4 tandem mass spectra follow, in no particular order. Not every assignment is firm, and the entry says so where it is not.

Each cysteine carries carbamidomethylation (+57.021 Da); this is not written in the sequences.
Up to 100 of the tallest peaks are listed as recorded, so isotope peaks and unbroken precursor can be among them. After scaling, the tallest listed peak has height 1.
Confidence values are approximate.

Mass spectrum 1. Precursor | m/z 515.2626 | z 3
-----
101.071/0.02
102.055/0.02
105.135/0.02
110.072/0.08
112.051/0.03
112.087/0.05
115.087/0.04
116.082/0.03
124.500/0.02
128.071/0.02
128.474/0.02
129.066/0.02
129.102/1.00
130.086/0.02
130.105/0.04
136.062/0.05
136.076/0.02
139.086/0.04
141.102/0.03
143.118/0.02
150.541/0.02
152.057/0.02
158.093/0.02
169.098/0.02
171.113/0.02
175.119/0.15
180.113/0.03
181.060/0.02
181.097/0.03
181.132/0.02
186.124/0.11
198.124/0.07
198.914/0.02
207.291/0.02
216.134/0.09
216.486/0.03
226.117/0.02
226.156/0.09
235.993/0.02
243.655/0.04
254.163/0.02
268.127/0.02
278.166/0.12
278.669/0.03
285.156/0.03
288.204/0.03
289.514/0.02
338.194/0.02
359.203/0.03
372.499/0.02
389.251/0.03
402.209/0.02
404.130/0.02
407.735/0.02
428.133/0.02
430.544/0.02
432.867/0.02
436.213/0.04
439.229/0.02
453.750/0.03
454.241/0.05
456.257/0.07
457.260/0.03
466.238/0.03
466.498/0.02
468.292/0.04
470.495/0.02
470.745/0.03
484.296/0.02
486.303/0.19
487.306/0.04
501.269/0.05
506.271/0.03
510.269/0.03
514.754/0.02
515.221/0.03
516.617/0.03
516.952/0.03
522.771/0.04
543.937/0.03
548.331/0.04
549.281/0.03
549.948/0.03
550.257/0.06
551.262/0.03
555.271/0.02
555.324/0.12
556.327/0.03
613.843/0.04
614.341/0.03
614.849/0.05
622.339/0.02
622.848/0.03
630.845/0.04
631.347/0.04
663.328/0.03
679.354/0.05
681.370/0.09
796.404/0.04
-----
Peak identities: -
Match: none found
Observed mass: 1542.766 Da

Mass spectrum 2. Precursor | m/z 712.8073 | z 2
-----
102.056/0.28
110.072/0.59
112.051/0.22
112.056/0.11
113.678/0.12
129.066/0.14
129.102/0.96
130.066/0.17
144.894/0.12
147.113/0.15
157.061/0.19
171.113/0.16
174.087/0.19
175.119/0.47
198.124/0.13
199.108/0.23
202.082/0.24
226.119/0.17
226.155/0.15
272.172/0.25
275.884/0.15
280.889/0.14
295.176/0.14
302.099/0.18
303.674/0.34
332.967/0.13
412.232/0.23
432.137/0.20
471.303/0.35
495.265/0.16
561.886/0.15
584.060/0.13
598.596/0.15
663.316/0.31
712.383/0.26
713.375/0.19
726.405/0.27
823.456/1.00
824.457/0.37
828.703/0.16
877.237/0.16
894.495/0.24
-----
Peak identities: -
Match: not identified
Observed mass: 1423.600 Da

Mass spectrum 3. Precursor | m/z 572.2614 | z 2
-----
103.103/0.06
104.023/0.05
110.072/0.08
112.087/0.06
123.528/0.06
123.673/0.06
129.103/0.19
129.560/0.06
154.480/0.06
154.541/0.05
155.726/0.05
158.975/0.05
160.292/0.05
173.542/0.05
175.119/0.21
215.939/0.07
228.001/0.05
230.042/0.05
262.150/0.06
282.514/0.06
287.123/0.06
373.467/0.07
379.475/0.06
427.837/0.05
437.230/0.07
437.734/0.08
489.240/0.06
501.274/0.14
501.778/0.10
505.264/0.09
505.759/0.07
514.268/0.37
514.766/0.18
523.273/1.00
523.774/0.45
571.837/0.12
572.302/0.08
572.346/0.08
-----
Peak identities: -
Match: not identified
Observed mass: 1142.508 Da

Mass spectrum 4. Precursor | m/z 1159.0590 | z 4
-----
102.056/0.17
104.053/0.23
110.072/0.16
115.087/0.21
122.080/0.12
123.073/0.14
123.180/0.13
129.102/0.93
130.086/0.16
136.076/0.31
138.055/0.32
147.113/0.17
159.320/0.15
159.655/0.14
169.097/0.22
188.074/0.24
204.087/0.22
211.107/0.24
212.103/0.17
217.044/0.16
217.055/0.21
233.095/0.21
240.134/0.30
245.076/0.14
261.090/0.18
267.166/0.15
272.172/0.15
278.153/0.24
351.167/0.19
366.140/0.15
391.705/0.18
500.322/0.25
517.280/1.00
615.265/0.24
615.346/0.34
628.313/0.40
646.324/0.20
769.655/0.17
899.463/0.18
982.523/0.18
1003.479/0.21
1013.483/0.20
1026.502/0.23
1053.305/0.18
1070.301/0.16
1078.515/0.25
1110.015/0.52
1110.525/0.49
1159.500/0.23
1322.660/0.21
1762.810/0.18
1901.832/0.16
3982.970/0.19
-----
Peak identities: -
Match: no confident match
Observed mass: 4632.207 Da

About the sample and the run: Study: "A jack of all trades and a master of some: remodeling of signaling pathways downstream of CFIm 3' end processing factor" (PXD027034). Sample origin: Homo sapiens. The study examines the signalling pathways downstream of the mammalian 3' end processing factor CFIm. Human cell lines with siRNA knockdown or stable overexpression of CFIm25 (NUDT21) or CFIm68 (CPSF6) were profiled by multi-omics, including TMT-labelled proteome and phosphoproteome analysis. These runs are phosphopeptide-enriched TMT pools that each combine several conditions. For these measurements the instrument was Q Exactive HF.